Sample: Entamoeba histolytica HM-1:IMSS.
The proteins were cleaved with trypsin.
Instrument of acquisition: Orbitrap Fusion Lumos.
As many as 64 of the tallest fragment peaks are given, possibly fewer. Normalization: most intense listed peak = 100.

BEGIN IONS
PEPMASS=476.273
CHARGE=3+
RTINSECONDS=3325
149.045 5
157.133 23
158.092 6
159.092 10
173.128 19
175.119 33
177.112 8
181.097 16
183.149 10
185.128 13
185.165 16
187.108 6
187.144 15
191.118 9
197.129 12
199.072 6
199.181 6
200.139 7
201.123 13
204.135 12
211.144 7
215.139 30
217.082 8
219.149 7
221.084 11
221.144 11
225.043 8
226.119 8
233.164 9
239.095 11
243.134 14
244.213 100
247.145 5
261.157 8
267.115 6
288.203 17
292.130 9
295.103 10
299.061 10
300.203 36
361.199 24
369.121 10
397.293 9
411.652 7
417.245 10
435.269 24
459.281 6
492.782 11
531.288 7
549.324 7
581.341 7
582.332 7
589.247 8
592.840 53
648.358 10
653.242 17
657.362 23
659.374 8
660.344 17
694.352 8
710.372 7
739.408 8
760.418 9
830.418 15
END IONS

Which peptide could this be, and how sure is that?
* IESLDSALIRPGR: 99%

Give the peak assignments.
158.092 [y1-NH3]; 175.119 [y1]; 215.139 [a2]; 243.134 [b2]; 435.269 [y8++]; 492.782 [y9++]; 549.324 [y10++]; 592.840 [y11++]; 648.358 [y12-H2O++]; 657.362 [y12++]